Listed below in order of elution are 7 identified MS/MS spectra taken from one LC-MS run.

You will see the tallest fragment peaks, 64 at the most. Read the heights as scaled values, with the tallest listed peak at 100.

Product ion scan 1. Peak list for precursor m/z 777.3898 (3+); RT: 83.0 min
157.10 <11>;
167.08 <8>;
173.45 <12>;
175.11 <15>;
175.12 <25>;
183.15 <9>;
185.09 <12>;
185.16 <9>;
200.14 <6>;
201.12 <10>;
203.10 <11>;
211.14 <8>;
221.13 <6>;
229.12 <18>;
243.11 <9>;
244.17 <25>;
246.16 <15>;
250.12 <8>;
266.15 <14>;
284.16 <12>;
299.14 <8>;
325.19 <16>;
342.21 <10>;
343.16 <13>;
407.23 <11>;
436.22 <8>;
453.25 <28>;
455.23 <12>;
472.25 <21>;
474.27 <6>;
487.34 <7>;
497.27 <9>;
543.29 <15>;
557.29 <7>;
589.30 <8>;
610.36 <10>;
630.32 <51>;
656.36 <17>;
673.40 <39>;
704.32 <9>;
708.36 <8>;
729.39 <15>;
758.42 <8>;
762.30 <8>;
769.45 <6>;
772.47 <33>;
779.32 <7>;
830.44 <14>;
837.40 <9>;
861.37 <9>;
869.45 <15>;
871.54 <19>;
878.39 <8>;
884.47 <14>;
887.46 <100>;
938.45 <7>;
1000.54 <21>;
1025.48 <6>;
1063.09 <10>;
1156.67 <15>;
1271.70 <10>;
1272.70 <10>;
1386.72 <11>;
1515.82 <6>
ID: VENYGSEVPLNQIGTVSAPEAR
Estimated probability: 99%
Not ruled out: none found
PTMs: none | Explained intensity: 50%
Peak identities:
157.10 <11> "unassigned";
167.08 <8> "unassigned";
173.45 <12> "unassigned";
175.11 <15> "unassigned";
175.12 <25> "y1";
183.15 <9> "internal PL-CO";
185.09 <12> "unassigned";
185.16 <9> "unassigned";
200.14 <6> "unassigned";
201.12 <10> "a2";
203.10 <11> "unassigned";
211.14 <8> "internal PL";
221.13 <6> "unassigned";
229.12 <18> "b2";
243.11 <9> "internal NQ";
244.17 <25> "unassigned";
246.16 <15> "y2";
250.12 <8> "unassigned";
266.15 <14> "unassigned";
284.16 <12> "unassigned";
299.14 <8> "unassigned";
325.19 <16> "internal PLN";
342.21 <10> "unassigned";
343.16 <13> "b3";
407.23 <11> "unassigned";
436.22 <8> "unassigned";
453.25 <28> "internal PLNQ";
455.23 <12> "y4-NH3";
472.25 <21> "y4";
474.27 <6> "unassigned";
487.34 <7> "unassigned";
497.27 <9> "unassigned";
543.29 <15> "y5";
557.29 <7> "unassigned";
589.30 <8> "unassigned";
610.36 <10> "unassigned";
630.32 <51> "y6";
656.36 <17> "unassigned";
673.40 <39> "unassigned";
704.32 <9> "unassigned";
708.36 <8> "unassigned";
729.39 <15> "y7";
758.42 <8> "unassigned";
762.30 <8> "b7-NH3";
769.45 <6> "unassigned";
772.47 <33> "unassigned";
779.32 <7> "b7";
830.44 <14> "y8";
837.40 <9> "unassigned";
861.37 <9> "b8-NH3";
869.45 <15> "y9-H2O";
871.54 <19> "unassigned";
878.39 <8> "b8";
884.47 <14> "y17(2+)";
887.46 <100> "y9";
938.45 <7> "unassigned";
1000.54 <21> "y10";
1025.48 <6> "unassigned";
1063.09 <10> "unassigned";
1156.67 <15> "unassigned";
1271.70 <10> "unassigned";
1272.70 <10> "unassigned";
1386.72 <11> "unassigned";
1515.82 <6> "unassigned"
Likely interfering peptide: KEGIEVIDFGTNSTESVDYPK [z=3] - y2 244.17, y3 407.23, b5 557.29, b6 656.36, y6 708.36, b7 769.45, y7 837.40, y8 938.45, y9 1025.48

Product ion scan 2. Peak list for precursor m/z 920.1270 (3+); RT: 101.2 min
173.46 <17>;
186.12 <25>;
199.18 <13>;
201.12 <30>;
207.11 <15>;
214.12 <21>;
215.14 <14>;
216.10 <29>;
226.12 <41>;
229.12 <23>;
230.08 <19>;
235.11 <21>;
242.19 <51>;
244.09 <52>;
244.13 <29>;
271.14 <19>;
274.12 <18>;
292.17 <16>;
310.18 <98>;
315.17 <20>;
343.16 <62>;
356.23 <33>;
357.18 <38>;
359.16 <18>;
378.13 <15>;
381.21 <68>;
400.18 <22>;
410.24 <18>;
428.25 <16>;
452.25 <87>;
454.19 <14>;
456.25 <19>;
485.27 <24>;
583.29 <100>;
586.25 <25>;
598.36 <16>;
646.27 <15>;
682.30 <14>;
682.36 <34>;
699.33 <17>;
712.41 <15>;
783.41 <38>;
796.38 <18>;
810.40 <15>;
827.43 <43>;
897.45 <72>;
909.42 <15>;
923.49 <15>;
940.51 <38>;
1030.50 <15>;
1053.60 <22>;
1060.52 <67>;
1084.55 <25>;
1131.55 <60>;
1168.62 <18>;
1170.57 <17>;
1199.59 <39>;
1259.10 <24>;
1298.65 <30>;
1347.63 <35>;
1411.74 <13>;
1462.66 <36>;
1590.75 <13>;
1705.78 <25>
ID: IKNELNDLIDKDSEAYNTVMAAYK
Estimated probability: 99%
Not ruled out: none found
PTMs: none | Explained intensity: 77%
Peak identities:
173.46 <17> "unassigned";
186.12 <25> "unassigned";
199.18 <13> "unassigned";
201.12 <30> "internal TV";
207.11 <15> "internal AY-CO";
214.12 <21> "unassigned";
215.14 <14> "unassigned";
216.10 <29> "internal NT";
226.12 <41> "unassigned";
229.12 <23> "internal DL";
230.08 <19> "internal ND";
235.11 <21> "internal AY";
242.19 <51> "b2";
244.09 <52> "internal NE";
244.13 <29> "internal DK";
271.14 <19> "unassigned";
274.12 <18> "internal MAA";
292.17 <16> "y2-H2O";
310.18 <98> "y2";
315.17 <20> "internal NTV";
343.16 <62> "internal LND";
356.23 <33> "b3";
357.18 <38> "internal NEL";
359.16 <18> "internal DKD";
378.13 <15> "unassigned";
381.21 <68> "y3";
400.18 <22> "unassigned";
410.24 <18> "unassigned";
428.25 <16> "unassigned";
452.25 <87> "y4";
454.19 <14> "unassigned";
456.25 <19> "internal LNDL";
485.27 <24> "b4";
583.29 <100> "y5";
586.25 <25> "unassigned";
598.36 <16> "b5";
646.27 <15> "unassigned";
682.30 <14> "unassigned";
682.36 <34> "y6";
699.33 <17> "unassigned";
712.41 <15> "b6";
783.41 <38> "y7";
796.38 <18> "unassigned";
810.40 <15> "b7-NH3";
827.43 <43> "b7";
897.45 <72> "y8";
909.42 <15> "unassigned";
923.49 <15> "b8-NH3";
940.51 <38> "b8";
1030.50 <15> "b18-NH3(2+)";
1053.60 <22> "b9";
1060.52 <67> "y9";
1084.55 <25> "unassigned";
1131.55 <60> "y10";
1168.62 <18> "b10";
1170.57 <17> "unassigned";
1199.59 <39> "unassigned";
1259.10 <24> "y22(2+)";
1298.65 <30> "unassigned";
1347.63 <35> "y12";
1411.74 <13> "b12";
1462.66 <36> "y13";
1590.75 <13> "y14";
1705.78 <25> "y15"

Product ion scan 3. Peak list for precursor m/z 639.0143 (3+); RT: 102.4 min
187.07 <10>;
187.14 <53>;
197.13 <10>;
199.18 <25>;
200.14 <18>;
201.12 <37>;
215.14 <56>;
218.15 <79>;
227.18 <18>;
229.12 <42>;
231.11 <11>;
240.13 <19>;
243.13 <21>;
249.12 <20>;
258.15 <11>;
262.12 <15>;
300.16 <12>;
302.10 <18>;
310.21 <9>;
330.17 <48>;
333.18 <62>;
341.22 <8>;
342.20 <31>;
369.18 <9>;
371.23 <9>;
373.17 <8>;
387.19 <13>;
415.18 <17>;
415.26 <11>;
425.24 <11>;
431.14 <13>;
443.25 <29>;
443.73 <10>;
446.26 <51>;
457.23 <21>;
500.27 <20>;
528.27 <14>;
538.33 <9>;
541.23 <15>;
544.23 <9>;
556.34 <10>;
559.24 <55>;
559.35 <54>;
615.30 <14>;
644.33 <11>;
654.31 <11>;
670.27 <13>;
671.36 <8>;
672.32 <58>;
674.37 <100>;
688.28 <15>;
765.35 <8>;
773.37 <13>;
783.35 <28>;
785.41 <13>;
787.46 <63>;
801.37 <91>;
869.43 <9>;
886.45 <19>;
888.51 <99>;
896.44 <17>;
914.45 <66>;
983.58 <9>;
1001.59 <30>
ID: IEKEDGEILTLDILDAK
Estimated probability: 99%
Not ruled out: none found
PTMs: none | Explained intensity: 80%
Peak identities:
187.07 <10> "internal GE";
187.14 <53> "unassigned";
197.13 <10> "unassigned";
199.18 <25> "internal IL-CO";
200.14 <18> "y2-H2O";
201.12 <37> "y2-NH3";
215.14 <56> "a2";
218.15 <79> "y2";
227.18 <18> "internal IL";
229.12 <42> "internal LD";
231.11 <11> "unassigned";
240.13 <19> "internal EK-H2O";
243.13 <21> "b2";
249.12 <20> "unassigned";
258.15 <11> "internal EK";
262.12 <15> "unassigned";
300.16 <12> "internal GEI";
302.10 <18> "internal EDG";
310.21 <9> "unassigned";
330.17 <48> "internal TLD";
333.18 <62> "y3";
341.22 <8> "unassigned";
342.20 <31> "internal LDI";
369.18 <9> "internal EKE-H2O";
371.23 <9> "b3";
373.17 <8> "internal KED";
387.19 <13> "internal EKE";
415.18 <17> "internal DGEI";
415.26 <11> "unassigned";
425.24 <11> "unassigned";
431.14 <13> "internal EDGE";
443.25 <29> "internal LTLD";
443.73 <10> "unassigned";
446.26 <51> "y4";
457.23 <21> "internal DILD";
500.27 <20> "b4";
528.27 <14> "unassigned";
538.33 <9> "unassigned";
541.23 <15> "unassigned";
544.23 <9> "unassigned";
556.34 <10> "unassigned";
559.24 <55> "unassigned";
559.35 <54> "y5";
615.30 <14> "b5";
644.33 <11> "a6";
654.31 <11> "b6-H2O";
670.27 <13> "unassigned";
671.36 <8> "unassigned";
672.32 <58> "b6";
674.37 <100> "y6";
688.28 <15> "unassigned";
765.35 <8> "unassigned";
773.37 <13> "a7";
783.35 <28> "b7-H2O";
785.41 <13> "unassigned";
787.46 <63> "y7";
801.37 <91> "b7";
869.43 <9> "unassigned";
886.45 <19> "a8";
888.51 <99> "y8";
896.44 <17> "b8-H2O";
914.45 <66> "b8";
983.58 <9> "y9-H2O";
1001.59 <30> "y9"

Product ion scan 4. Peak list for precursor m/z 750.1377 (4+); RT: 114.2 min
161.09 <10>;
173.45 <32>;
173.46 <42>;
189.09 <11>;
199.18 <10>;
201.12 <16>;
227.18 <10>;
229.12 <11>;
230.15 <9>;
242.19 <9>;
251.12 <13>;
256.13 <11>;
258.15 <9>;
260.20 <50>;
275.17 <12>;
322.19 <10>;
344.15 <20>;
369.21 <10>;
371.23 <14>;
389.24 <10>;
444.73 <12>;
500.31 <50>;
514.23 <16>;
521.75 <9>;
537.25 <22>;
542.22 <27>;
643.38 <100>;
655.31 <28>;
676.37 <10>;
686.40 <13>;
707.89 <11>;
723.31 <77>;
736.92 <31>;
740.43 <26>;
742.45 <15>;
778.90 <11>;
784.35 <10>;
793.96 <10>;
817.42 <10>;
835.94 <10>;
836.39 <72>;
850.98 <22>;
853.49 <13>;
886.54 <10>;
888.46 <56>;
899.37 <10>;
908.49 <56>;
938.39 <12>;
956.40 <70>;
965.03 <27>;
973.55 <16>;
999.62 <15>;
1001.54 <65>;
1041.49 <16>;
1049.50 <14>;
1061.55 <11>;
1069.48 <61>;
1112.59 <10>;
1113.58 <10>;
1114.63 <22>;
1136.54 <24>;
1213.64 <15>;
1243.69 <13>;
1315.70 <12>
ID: TSESHIEDGIIDDITKEDLREIVELK
Estimated probability: 99%
Not ruled out: none found
PTMs: none | Explained intensity: 41%
Peak identities:
161.09 <10> "a2";
173.45 <32> "unassigned";
173.46 <42> "unassigned";
189.09 <11> "b2";
199.18 <10> "unassigned";
201.12 <16> "unassigned";
227.18 <10> "unassigned";
229.12 <11> "unassigned";
230.15 <9> "unassigned";
242.19 <9> "y2-H2O";
251.12 <13> "unassigned";
256.13 <11> "unassigned";
258.15 <9> "unassigned";
260.20 <50> "y2";
275.17 <12> "unassigned";
322.19 <10> "unassigned";
344.15 <20> "internal IDD";
369.21 <10> "unassigned";
371.23 <14> "y3-H2O";
389.24 <10> "y3";
444.73 <12> "unassigned";
500.31 <50> "y8(2+)";
514.23 <16> "a5";
521.75 <9> "unassigned";
537.25 <22> "unassigned";
542.22 <27> "b5";
643.38 <100> "unassigned";
655.31 <28> "b6";
676.37 <10> "unassigned";
686.40 <13> "y11(2+)";
707.89 <11> "unassigned";
723.31 <77> "unassigned";
736.92 <31> "y12(2+)";
740.43 <26> "unassigned";
742.45 <15> "unassigned";
778.90 <11> "unassigned";
784.35 <10> "b7";
793.96 <10> "unassigned";
817.42 <10> "unassigned";
835.94 <10> "unassigned";
836.39 <72> "unassigned";
850.98 <22> "y14(2+)";
853.49 <13> "unassigned";
886.54 <10> "y7";
888.46 <56> "unassigned";
899.37 <10> "b8";
908.49 <56> "y15(2+)";
938.39 <12> "b9-H2O";
956.40 <70> "b9";
965.03 <27> "y16(2+)";
973.55 <16> "unassigned";
999.62 <15> "y8";
1001.54 <65> "unassigned";
1041.49 <16> "a10";
1049.50 <14> "unassigned";
1061.55 <11> "unassigned";
1069.48 <61> "b10";
1112.59 <10> "unassigned";
1113.58 <10> "unassigned";
1114.63 <22> "unassigned";
1136.54 <24> "unassigned";
1213.64 <15> "unassigned";
1243.69 <13> "y10";
1315.70 <12> "unassigned"
Likely interfering peptide: SELRYPAAIISNVLGEGMSSR [z=3] - y5 537.25, y7 723.31, b7 817.42, y8 836.39, b8 888.46, b9 1001.54, y10 1049.50, b10 1114.63, y11 1136.54, b12 1315.70

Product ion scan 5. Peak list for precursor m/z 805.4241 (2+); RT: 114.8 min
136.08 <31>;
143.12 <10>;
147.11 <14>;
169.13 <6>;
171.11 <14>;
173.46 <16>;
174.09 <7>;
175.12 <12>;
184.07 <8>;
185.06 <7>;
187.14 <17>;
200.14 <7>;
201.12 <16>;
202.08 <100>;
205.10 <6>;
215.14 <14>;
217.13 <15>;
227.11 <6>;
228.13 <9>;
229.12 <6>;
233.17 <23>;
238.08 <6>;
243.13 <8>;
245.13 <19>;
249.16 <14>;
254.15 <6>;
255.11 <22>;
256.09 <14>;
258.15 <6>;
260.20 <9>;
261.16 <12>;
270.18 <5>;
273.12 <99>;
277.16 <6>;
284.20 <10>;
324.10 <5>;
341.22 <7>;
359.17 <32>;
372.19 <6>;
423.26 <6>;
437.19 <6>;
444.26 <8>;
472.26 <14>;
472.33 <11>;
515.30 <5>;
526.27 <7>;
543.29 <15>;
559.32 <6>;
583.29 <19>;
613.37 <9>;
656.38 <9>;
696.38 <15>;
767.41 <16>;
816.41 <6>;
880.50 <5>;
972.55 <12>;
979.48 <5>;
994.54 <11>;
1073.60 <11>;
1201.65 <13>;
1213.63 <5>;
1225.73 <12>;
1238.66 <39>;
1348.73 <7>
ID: NSAVPFNIALC(cam)YLK
Estimated probability: 99%
Not ruled out: none found
PTMs: carbamidomethylation on C11 | Explained intensity: 66%
Peak identities:
136.08 <31> "Y immonium";
143.12 <10> "internal AV-CO";
147.11 <14> "y1";
169.13 <6> "unassigned";
171.11 <14> "internal AV";
173.46 <16> "unassigned";
174.09 <7> "a2";
175.12 <12> "unassigned";
184.07 <8> "b2-H2O";
185.06 <7> "b2-NH3";
187.14 <17> "unassigned";
200.14 <7> "internal NI-CO";
201.12 <16> "unassigned";
202.08 <100> "b2";
205.10 <6> "unassigned";
215.14 <14> "unassigned";
217.13 <15> "unassigned";
227.11 <6> "unassigned";
228.13 <9> "internal NI";
229.12 <6> "unassigned";
233.17 <23> "unassigned";
238.08 <6> "unassigned";
243.13 <8> "unassigned";
245.13 <19> "a3";
249.16 <14> "internal YL-CO";
254.15 <6> "unassigned";
255.11 <22> "b3-H2O";
256.09 <14> "b3-NH3";
258.15 <6> "internal SAV";
260.20 <9> "y2";
261.16 <12> "unassigned";
270.18 <5> "unassigned";
273.12 <99> "b3";
277.16 <6> "internal YL";
284.20 <10> "unassigned";
324.10 <5> "internal C(cam)Y";
341.22 <7> "unassigned";
359.17 <32> "internal PFN";
372.19 <6> "b4";
423.26 <6> "y3";
437.19 <6> "internal LC(cam)Y";
444.26 <8> "unassigned";
472.26 <14> "internal PFNI";
472.33 <11> "unassigned";
515.30 <5> "unassigned";
526.27 <7> "unassigned";
543.29 <15> "internal PFNIA";
559.32 <6> "unassigned";
583.29 <19> "y4";
613.37 <9> "unassigned";
656.38 <9> "internal PFNIAL";
696.38 <15> "y5";
767.41 <16> "y6";
816.41 <6> "unassigned";
880.50 <5> "y7";
972.55 <12> "unassigned";
979.48 <5> "unassigned";
994.54 <11> "y8";
1073.60 <11> "unassigned";
1201.65 <13> "unassigned";
1213.63 <5> "unassigned";
1225.73 <12> "unassigned";
1238.66 <39> "y10";
1348.73 <7> "unassigned"

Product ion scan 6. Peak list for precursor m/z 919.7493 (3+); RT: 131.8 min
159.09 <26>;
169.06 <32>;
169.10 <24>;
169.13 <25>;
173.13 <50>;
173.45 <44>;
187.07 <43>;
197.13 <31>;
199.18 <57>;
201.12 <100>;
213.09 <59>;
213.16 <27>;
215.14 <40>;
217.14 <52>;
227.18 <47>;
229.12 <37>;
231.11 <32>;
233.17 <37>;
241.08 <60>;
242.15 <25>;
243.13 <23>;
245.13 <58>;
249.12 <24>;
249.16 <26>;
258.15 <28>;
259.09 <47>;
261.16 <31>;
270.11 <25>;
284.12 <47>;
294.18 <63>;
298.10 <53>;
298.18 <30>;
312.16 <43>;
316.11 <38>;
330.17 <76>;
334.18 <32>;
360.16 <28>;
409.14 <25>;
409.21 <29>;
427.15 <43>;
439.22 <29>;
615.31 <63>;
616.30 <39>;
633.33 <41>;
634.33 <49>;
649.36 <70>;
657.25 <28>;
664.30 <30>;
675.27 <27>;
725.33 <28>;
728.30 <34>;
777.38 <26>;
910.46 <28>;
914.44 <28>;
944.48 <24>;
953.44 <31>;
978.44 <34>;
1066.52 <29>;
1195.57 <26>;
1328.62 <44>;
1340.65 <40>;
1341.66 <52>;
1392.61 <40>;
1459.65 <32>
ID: EGEEFTVLTDIMGLEDHLGDM(ox)DFK
Estimated probability: 90%
Not ruled out: none found
PTMs: oxidation on M21 | Explained intensity: 25%
Peak identities:
159.09 <26> "unassigned";
169.06 <32> "b2-H2O";
169.10 <24> "unassigned";
169.13 <25> "unassigned";
173.13 <50> "unassigned";
173.45 <44> "unassigned";
187.07 <43> "b2";
197.13 <31> "unassigned";
199.18 <57> "unassigned";
201.12 <100> "unassigned";
213.09 <59> "unassigned";
213.16 <27> "unassigned";
215.14 <40> "unassigned";
217.14 <52> "unassigned";
227.18 <47> "unassigned";
229.12 <37> "unassigned";
231.11 <32> "unassigned";
233.17 <37> "unassigned";
241.08 <60> "unassigned";
242.15 <25> "unassigned";
243.13 <23> "unassigned";
245.13 <58> "unassigned";
249.12 <24> "unassigned";
249.16 <26> "unassigned";
258.15 <28> "unassigned";
259.09 <47> "unassigned";
261.16 <31> "unassigned";
270.11 <25> "y4-NH3(2+)";
284.12 <47> "unassigned";
294.18 <63> "y2";
298.10 <53> "b3-H2O";
298.18 <30> "unassigned";
312.16 <43> "unassigned";
316.11 <38> "b3";
330.17 <76> "unassigned";
334.18 <32> "unassigned";
360.16 <28> "unassigned";
409.14 <25> "unassigned";
409.21 <29> "y3";
427.15 <43> "b4-H2O";
439.22 <29> "unassigned";
615.31 <63> "unassigned";
616.30 <39> "unassigned";
633.33 <41> "unassigned";
634.33 <49> "unassigned";
649.36 <70> "unassigned";
657.25 <28> "unassigned";
664.30 <30> "y6-CH4SO";
675.27 <27> "b6-H2O";
725.33 <28> "unassigned";
728.30 <34> "y6";
777.38 <26> "y7-CH4SO";
910.46 <28> "unassigned";
914.44 <28> "y8-CH4SO";
944.48 <24> "unassigned";
953.44 <31> "unassigned";
978.44 <34> "y8";
1066.52 <29> "unassigned";
1195.57 <26> "unassigned";
1328.62 <44> "y12-CH4SO";
1340.65 <40> "unassigned";
1341.66 <52> "unassigned";
1392.61 <40> "y12";
1459.65 <32> "y13-CH4SO"

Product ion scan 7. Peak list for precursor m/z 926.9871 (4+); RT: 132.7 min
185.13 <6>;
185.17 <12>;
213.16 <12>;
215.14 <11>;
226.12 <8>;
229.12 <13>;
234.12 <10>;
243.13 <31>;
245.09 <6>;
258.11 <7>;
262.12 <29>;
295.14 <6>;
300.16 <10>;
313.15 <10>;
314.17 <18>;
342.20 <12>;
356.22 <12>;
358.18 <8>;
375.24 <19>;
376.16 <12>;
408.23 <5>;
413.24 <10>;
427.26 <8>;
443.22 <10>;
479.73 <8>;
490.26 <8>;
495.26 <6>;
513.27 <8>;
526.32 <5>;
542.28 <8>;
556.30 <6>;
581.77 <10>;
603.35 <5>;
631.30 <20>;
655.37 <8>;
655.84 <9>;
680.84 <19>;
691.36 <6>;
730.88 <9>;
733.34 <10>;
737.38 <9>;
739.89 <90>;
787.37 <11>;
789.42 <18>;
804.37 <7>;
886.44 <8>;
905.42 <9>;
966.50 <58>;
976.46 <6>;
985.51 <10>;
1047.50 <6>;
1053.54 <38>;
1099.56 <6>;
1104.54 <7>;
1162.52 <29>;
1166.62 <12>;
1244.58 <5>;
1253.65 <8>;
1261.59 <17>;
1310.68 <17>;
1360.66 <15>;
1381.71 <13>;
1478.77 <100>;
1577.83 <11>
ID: NFNPLM(ox)ATAADVVIVEALEIVPAGSLSPEHLDISR
Estimated probability: 99%
Not ruled out: none found
PTMs: oxidation on M6 | Explained intensity: 84%
Peak identities:
185.13 <6> "internal AL";
185.17 <12> "internal VI-CO";
213.16 <12> "internal VI";
215.14 <11> "internal LE-CO";
226.12 <8> "internal PAG";
229.12 <13> "internal VE";
234.12 <10> "a2";
243.13 <31> "internal LE";
245.09 <6> "b2-NH3";
258.11 <7> "internal AAD";
262.12 <29> "b2";
295.14 <6> "unassigned";
300.16 <10> "internal VEA";
313.15 <10> "internal PAGS";
314.17 <18> "internal DVV";
342.20 <12> "internal IVE";
356.22 <12> "internal LEI";
358.18 <8> "internal PLM(ox)";
375.24 <19> "y3";
376.16 <12> "b3";
408.23 <5> "unassigned";
413.24 <10> "internal IVEA";
427.26 <8> "internal DVVI";
443.22 <10> "internal EALE";
479.73 <8> "unassigned";
490.26 <8> "y4";
495.26 <6> "unassigned";
513.27 <8> "internal PAGSLS";
526.32 <5> "unassigned";
542.28 <8> "unassigned";
556.30 <6> "unassigned";
581.77 <10> "unassigned";
603.35 <5> "y5";
631.30 <20> "unassigned";
655.37 <8> "unassigned";
655.84 <9> "y12(2+)";
680.84 <19> "unassigned";
691.36 <6> "y13(2+)";
730.88 <9> "y14-H2O(2+)";
733.34 <10> "b6";
737.38 <9> "unassigned";
739.89 <90> "y14(2+)";
787.37 <11> "unassigned";
789.42 <18> "y15(2+)";
804.37 <7> "b7";
886.44 <8> "unassigned";
905.42 <9> "b8";
966.50 <58> "y8";
976.46 <6> "b9";
985.51 <10> "unassigned";
1047.50 <6> "b10";
1053.54 <38> "y9";
1099.56 <6> "unassigned";
1104.54 <7> "unassigned";
1162.52 <29> "b11";
1166.62 <12> "y10";
1244.58 <5> "b12-NH3";
1253.65 <8> "y11";
1261.59 <17> "b12";
1310.68 <17> "y12";
1360.66 <15> "b13";
1381.71 <13> "y13";
1478.77 <100> "y14";
1577.83 <11> "y15"

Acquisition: The origin of the sample is Fusobacterium nucleatum subsp. nucleatum ATCC 23726. Experimental condition: strain: ATCC 23726; material: cells; genome: NZ_CP028109.1. The digestion used trypsin. MS2 spectra: HCD, acquired on Orbitrap Fusion.